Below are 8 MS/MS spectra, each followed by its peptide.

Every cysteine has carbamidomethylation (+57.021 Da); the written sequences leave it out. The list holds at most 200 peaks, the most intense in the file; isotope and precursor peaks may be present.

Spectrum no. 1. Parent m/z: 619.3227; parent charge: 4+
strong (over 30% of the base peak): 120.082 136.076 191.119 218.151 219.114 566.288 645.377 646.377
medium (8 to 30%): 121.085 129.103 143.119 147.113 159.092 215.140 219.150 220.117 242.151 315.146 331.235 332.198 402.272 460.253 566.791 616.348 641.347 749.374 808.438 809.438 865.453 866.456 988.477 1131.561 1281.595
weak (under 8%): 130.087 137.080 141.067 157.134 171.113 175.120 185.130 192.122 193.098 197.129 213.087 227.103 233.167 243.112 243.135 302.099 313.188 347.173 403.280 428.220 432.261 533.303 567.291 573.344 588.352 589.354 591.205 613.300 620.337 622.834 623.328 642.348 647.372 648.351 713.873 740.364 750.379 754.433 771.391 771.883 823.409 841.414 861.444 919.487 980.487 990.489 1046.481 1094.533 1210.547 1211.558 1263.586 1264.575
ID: ASSHPLFTFLEIPDGLSETEKR (90%)
Formula: C111H172N28O36; Share of listed intensity explained: 25%; Cleavages seen: 10 of 21
Annotation:
y1 +R: 175.120
y3 +EK: 432.261
y4 +T: 533.303
y6 +SE: 749.374
y8 +GL: 919.487
y8(2+): 460.253
y10 +PD: 1131.561
y10(2+): 566.288
y11(2+) +I: 622.834
b7: 740.364
b8 +T: 841.414
b9 +F: 988.477
b2-18: 141.067
b8-18: 823.409
imm F: 120.082
imm F iso1: 121.085
y10(2+) iso1: 566.791
y10(2+) iso2: 567.291
y6 iso1: 750.379

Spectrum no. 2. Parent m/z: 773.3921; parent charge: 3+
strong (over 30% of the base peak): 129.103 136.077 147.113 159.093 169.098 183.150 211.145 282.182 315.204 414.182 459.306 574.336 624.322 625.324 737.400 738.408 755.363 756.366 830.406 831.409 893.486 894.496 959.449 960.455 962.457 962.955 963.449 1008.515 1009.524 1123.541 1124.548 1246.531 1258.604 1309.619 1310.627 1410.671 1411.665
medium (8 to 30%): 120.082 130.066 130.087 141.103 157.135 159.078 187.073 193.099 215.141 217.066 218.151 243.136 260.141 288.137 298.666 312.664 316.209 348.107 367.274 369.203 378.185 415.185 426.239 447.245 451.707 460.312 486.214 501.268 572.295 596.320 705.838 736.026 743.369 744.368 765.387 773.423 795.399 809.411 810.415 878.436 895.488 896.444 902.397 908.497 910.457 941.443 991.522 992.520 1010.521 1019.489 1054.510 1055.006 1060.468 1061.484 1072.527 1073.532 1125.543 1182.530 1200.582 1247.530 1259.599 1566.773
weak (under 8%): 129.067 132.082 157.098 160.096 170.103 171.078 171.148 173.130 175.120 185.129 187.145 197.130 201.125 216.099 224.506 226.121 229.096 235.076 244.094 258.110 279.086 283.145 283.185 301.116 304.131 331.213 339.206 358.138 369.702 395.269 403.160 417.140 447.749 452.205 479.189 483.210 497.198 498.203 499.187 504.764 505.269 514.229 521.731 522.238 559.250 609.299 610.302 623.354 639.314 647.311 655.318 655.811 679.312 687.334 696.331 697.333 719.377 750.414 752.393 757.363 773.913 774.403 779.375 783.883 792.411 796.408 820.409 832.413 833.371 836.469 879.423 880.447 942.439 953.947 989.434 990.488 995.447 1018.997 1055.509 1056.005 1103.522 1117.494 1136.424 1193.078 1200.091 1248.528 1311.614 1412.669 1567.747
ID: LPAIGGNEGVTWDDGVYDGVRK (99%)
Formula: C102H156N28O34; Share of listed intensity explained: 54%; Cleavages seen: 16 of 21
Annotation:
y1 +K: 147.113
y4 +GVR: 459.306
y5 +D: 574.336
y6 +Y: 737.400
y6(2+): 369.203
y7 +V: 836.469
y8 +G: 893.486
y8(2+): 447.245
y9 +D: 1008.515
y9(2+): 504.764
y10 +D: 1123.541
y11 +W: 1309.619
y11(2+): 655.318
y12 +T: 1410.671
y12(2+): 705.838
y13(2+) +V: 755.363
y14 +G: 1566.773
y14(2+): 783.883
y18(2+): 962.457
y19(2+) +I: 1018.997
y20(2+) +A: 1054.510
b2 +LP: 211.145
b3 +A: 282.182
b4 +I: 395.269
b7 +GGN: 623.354
b8 +E: 752.393
b9 +G: 809.411
b10 +V: 908.497
y1-18: 129.103
y1-17: 130.087
y6-18: 719.377
y9-18: 990.488
y18-17(2+): 953.947
b11-18: 991.522
a2: 183.150
a4: 367.274
internal PA-28: 141.103
internal GV: 157.098
internal AI-28: 157.135
internal EG-28: 159.078
internal PA: 169.098
internal VT-28: 173.130
internal AI: 185.129
internal EG: 187.073
internal VT: 201.125
internal NE-28: 216.099
internal GGN: 229.096
internal NE: 244.094
internal TW-28: 260.141
internal TW: 288.137
internal GNE: 301.116
internal PAIG: 339.206
internal GGNE: 358.138
internal TWD: 403.160
internal WDD: 417.140
imm Y: 136.077
imm W: 159.093
imm W iso1: 160.096
internal PA iso1: 170.103
b3 iso1: 283.185
y6(2+) iso1: 369.702
y8(2+) iso1: 447.749
y4 iso1: 460.312
y9(2+) iso1: 505.269
y6 iso1: 738.408
b9 iso1: 810.415
y8 iso1: 894.496
y18(2+) iso1: 962.955
y18(2+) iso2: 963.449
b11-18 iso1: 992.520
y9 iso1: 1009.524
y9 iso2: 1010.521
y20(2+) iso1: 1055.006
y20(2+) iso2: 1055.509
y20(2+) iso3: 1056.005
y10 iso1: 1124.548
y10 iso2: 1125.543
y11 iso1: 1310.627
y12 iso1: 1411.665
y12 iso2: 1412.669

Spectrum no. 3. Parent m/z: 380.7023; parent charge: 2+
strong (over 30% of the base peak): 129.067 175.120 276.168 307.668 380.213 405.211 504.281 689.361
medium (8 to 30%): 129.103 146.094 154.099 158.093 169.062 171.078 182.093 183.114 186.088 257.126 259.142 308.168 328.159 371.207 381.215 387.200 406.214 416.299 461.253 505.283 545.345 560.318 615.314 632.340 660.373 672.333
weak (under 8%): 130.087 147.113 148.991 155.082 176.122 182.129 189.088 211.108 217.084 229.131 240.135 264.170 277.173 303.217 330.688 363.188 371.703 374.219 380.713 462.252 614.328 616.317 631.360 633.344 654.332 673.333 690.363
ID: AGQVETR (99%)
Formula: C30H53N11O12; Share of listed intensity explained: 66%; Cleavages seen: 6 of 6
Annotation:
y1 +R: 175.120
y2 +T: 276.168
y3 +E: 405.211
y4 +V: 504.281
y5 +Q: 632.340
y6 +G: 689.361
b2 +AG: 129.067
b3 +Q: 257.126
y1-17: 158.093
y2-17: 259.142
y3-18: 387.200
y5-18: 614.328
y5-17: 615.314
y5-18(2+): 307.668
y6-17: 672.333
a3: 229.131
internal GQ: 186.088
y1 iso1: 176.122
y2 iso1: 277.173
y5-18(2+) iso1: 308.168
y3 iso1: 406.214
y4 iso1: 505.283
y5-17 iso1: 616.317
y5 iso1: 633.344
y6-17 iso1: 673.333
y6 iso1: 690.363

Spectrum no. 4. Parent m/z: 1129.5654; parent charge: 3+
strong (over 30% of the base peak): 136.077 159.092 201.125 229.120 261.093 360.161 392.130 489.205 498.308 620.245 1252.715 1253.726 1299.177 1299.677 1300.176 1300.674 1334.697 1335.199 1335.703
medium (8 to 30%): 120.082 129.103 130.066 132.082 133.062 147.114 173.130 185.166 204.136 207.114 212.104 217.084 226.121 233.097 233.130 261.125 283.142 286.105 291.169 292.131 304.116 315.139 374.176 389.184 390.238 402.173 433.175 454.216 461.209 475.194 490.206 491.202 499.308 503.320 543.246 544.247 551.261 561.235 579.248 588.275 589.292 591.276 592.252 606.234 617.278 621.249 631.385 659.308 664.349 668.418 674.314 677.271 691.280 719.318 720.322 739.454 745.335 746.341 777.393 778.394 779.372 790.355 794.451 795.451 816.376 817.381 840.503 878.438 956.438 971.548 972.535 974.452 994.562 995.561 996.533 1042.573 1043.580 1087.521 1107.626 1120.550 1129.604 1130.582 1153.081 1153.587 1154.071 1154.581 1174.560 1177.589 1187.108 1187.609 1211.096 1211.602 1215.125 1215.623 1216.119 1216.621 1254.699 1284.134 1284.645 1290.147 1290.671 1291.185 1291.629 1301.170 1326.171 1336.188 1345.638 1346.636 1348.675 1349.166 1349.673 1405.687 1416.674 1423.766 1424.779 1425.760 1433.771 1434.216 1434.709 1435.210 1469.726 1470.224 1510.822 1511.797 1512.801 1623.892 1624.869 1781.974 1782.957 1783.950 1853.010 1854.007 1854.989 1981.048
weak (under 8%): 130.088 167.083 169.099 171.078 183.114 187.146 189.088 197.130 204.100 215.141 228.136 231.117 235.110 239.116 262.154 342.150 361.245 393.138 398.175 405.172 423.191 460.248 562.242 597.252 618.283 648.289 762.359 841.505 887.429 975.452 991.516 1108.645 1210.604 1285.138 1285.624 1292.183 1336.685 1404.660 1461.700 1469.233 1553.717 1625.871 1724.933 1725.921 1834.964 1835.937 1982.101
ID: DIMEMVAPAGPMYQAGTLSGNPLAMTAGIHTLK (99%)
Formula: C147H240N38O45S4; Share of listed intensity explained: 50%; Cleavages seen: 23 of 32
Annotation:
y1 +K: 147.114
y3 +TL: 361.245
y4 +H: 498.308
y6 +GI: 668.418
y7 +A: 739.454
y8 +T: 840.503
y9 +M: 971.548
y10 +A: 1042.573
y12 +PL: 1252.715
y14 +GN: 1423.766
y15 +S: 1510.822
y16 +L: 1623.892
y17 +T: 1724.933
y18 +G: 1781.974
y19 +A: 1853.010
y20 +Q: 1981.048
y24(2+): 1215.125
y26(2+) +PA: 1299.177
y27(2+) +A: 1334.697
b2 +DI: 229.120
b3 +M: 360.161
b4 +E: 489.205
b5 +M: 620.245
b6 +V: 719.318
b7 +A: 790.355
y1-18: 129.103
y1-17: 130.088
y26-17(2+): 1290.671
y27-17(2+): 1326.171
b3-18: 342.150
a2: 201.125
a4: 461.209
a5: 592.252
a7: 762.359
internal AP: 169.099
internal TL-28: 187.146
internal TL-18: 197.130
internal NP: 212.104
internal TL: 215.141
internal PAG: 226.121
internal MV: 231.117
internal MT: 233.097
internal HT: 239.116
internal ME: 261.093
internal YQ: 292.131
internal IME: 374.176
internal PAGPM: 454.216
internal MEMV: 491.202
internal PAGPMY: 617.278
internal PMYQAG: 648.289
imm Y: 136.077
b4 iso1: 490.206
y4 iso1: 499.308
internal PAGPMY iso1: 618.283
b5 iso1: 621.249
b6 iso1: 720.322
y8 iso1: 841.505
y10 iso1: 1043.580
y24(2+) iso1: 1215.623
y24(2+) iso2: 1216.119
y24(2+) iso3: 1216.621
y12 iso1: 1253.726
y26(2+) iso1: 1299.677
y26(2+) iso2: 1300.176
y26(2+) iso3: 1300.674
y27(2+) iso1: 1335.199
y27(2+) iso2: 1335.703
y14 iso1: 1424.779
y19 iso1: 1854.007

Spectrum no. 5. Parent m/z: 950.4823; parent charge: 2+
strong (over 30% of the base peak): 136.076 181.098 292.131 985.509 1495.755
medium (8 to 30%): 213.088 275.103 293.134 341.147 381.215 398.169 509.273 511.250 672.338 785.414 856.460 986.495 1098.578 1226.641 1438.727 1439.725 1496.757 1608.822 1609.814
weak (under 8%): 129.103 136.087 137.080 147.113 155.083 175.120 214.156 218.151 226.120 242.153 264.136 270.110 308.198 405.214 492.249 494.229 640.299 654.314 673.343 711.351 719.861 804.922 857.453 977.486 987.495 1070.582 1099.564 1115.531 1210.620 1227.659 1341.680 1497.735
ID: YQIGPDQIEALYQYAK (99%)
Formula: C88H130N20O27; Share of listed intensity explained: 83%; Cleavages seen: 14 of 15
Annotation:
y1 +K: 147.113
y2 +A: 218.151
y3 +Y: 381.215
y4 +Q: 509.273
y5 +Y: 672.338
y6 +L: 785.414
y7 +A: 856.460
y8 +E: 985.509
y9 +I: 1098.578
y10 +Q: 1226.641
y11 +D: 1341.680
y12 +P: 1438.727
y12(2+): 719.861
y13 +G: 1495.755
y14 +I: 1608.822
y14(2+): 804.922
b2 +YQ: 292.131
b3 +I: 405.214
b10: 1115.531
y1-18: 129.103
y4-17: 492.249
y12-17(2+): 711.351
b2-17: 275.103
b11-18: 1210.620
a2: 264.136
internal GP: 155.083
internal PD: 213.088
internal QI-28: 214.156
internal QI: 242.153
internal GPD: 270.110
internal PDQ: 341.147
internal GPDQ: 398.169
internal PDQIEA: 654.314
imm Y: 136.076
imm Y iso1: 137.080
b2 iso1: 293.134
y5 iso1: 673.343
y12 iso1: 1439.725
y13 iso1: 1496.757
y14 iso1: 1609.814

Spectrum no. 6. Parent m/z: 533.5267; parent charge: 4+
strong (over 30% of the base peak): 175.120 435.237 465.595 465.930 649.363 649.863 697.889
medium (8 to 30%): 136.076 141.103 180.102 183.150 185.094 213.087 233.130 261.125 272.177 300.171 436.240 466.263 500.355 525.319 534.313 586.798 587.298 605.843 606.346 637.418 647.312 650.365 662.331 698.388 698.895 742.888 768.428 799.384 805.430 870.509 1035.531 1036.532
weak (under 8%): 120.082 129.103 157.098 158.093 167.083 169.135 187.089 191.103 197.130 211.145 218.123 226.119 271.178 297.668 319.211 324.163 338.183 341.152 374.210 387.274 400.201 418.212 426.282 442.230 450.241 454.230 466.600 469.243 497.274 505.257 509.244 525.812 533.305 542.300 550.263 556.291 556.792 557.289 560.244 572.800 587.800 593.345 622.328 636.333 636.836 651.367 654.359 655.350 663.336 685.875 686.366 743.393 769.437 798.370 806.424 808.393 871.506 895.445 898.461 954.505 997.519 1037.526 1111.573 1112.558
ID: YPLPQGEIHHVVNPDPYR (99%)
Formula: C98H143N27O27; Share of listed intensity explained: 35%; Cleavages seen: 12 of 17
Annotation:
y1 +R: 175.120
y2 +Y: 338.183
y3 +P: 435.237
y3(2+): 218.123
y4 +D: 550.263
y5 +P: 647.312
y5(2+): 324.163
b2 +YP: 261.125
b3 +L: 374.210
b8: 898.461
b9 +H: 1035.531
b10(2+) +H: 586.798
b11(2+) +V: 636.333
b12(2+) +V: 685.875
b13(2+) +N: 742.888
y1-17: 158.093
y3-17: 418.212
a2: 233.130
internal PQGEIH: 662.331
imm Y: 136.076
y3 iso1: 436.240
b10(2+) iso1: 587.298
b10(2+) iso2: 587.800
b11(2+) iso1: 636.836
internal PQGEIH iso1: 663.336
b13(2+) iso1: 743.393
b9 iso1: 1036.532

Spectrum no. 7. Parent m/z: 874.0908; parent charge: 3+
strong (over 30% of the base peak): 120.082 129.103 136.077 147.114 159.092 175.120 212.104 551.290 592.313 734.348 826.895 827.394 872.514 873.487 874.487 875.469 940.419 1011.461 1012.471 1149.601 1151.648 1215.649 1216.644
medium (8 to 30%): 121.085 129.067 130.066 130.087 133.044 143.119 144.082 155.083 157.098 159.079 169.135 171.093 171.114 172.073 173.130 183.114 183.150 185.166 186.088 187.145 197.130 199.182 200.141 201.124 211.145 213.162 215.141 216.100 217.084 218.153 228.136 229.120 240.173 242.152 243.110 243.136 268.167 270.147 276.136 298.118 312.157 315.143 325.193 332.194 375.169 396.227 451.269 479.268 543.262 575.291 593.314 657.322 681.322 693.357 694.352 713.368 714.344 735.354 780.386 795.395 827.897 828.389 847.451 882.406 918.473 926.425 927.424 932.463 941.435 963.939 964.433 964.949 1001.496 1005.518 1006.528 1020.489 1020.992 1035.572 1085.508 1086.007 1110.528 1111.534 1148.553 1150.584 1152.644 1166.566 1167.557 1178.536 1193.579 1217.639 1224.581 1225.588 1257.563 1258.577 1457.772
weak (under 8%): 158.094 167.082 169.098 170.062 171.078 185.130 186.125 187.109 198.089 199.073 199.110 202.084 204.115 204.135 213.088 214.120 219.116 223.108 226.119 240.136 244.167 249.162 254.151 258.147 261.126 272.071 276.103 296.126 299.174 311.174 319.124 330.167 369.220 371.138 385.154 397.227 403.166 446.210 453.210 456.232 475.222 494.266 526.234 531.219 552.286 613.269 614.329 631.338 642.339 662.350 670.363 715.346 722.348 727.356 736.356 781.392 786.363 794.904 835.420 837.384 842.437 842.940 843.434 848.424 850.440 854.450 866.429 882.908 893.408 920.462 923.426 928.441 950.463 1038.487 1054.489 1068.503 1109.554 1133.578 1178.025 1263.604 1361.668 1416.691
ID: LESYFQSIPGIQM(+15.99)VACSTPYNAK (99%)
Formula: C116H178N28O37S2; Share of listed intensity explained: 32%; Cleavages seen: 13 of 22
Annotation:
y1 +K: 147.114
y2 +A: 218.153
y3 +N: 332.194
y5 +PY: 592.313
y6 +T: 693.357
y7 +S: 780.386
y8 +C: 940.419
y9 +A: 1011.461
y10 +V: 1110.528
y11 +M(+15.99): 1257.563
y15(2+): 826.895
b2 +LE: 243.136
b3 +S: 330.167
y1-18: 129.103
y1-17: 130.087
y2-18: 200.141
y2-17: 201.124
y5-17: 575.291
b3-18: 312.157
b4-18: 475.222
b7-18: 837.384
b8-18: 950.463
a2: 215.141
internal IPG: 268.167
internal GIQ: 299.174
internal QM(+15.99)V: 375.169
internal PGIQ: 396.227
internal GIQM(+15.99): 446.210
internal SYFQ: 526.234
internal PGIQM(+15.99): 543.262
imm F: 120.082
imm C(cam): 133.044
imm Y: 136.077
imm F iso1: 121.085
internal PGIQ iso1: 397.227
y5 iso1: 593.314
y7 iso1: 781.392
y15(2+) iso1: 827.394
y15(2+) iso2: 827.897
y9 iso1: 1012.471
y10 iso1: 1111.534

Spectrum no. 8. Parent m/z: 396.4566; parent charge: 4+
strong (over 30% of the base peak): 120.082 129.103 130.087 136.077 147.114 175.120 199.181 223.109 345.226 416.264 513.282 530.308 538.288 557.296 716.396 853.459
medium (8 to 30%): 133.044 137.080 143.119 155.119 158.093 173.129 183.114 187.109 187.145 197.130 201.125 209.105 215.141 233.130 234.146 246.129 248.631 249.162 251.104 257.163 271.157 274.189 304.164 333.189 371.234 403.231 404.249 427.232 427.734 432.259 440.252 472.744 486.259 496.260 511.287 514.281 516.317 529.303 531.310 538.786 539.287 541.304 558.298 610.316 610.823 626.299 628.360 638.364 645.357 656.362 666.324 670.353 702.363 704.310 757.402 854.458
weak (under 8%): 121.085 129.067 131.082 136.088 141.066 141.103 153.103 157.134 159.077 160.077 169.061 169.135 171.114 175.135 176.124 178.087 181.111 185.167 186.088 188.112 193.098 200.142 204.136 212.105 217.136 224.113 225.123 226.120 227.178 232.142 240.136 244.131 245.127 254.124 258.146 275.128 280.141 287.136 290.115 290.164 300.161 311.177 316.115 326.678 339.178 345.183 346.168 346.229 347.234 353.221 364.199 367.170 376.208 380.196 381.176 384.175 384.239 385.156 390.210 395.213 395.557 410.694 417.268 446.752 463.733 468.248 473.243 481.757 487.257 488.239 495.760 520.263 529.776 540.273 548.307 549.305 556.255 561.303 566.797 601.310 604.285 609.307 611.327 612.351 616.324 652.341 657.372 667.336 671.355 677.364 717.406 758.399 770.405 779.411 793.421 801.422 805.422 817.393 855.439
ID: SYLSAAHHAELVER (99%)
Formula: C69H107N21O22; Share of listed intensity explained: 26%; Cleavages seen: 11 of 13
Annotation:
y1 +R: 175.120
y2 +E: 304.164
y3 +V: 403.231
y4 +L: 516.317
y5 +E: 645.357
y6 +A: 716.396
y7 +H: 853.459
y7(2+): 427.232
y8(2+) +H: 495.760
y10(2+) +AA: 566.797
y11(2+) +S: 610.316
b2 +SY: 251.104
y1-17: 158.093
y2-17: 287.136
y11-18(2+): 601.310
a2: 223.109
internal AAH: 280.141
imm Y: 136.077
imm Y iso1: 137.080
y1 iso1: 176.124
a2 iso1: 224.113
y7(2+) iso1: 427.734
y11(2+) iso1: 610.823
y11(2+) iso2: 611.327
y6 iso1: 717.406
y7 iso1: 854.458

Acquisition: Sample species: Arabidopsis thaliana. Soluble protein extracts from 6-day-old seedlings grown on plates with or without the plastid translation inhibitor lincomycin were analysed by DDA proteomics to find chloroplast transit peptide fragments. Wild type and gun1 mutants were compared; the runs here are wild type (Col-0) only. Protein cleavage by trypsin. Measurements were performed with Q Exactive as the instrument.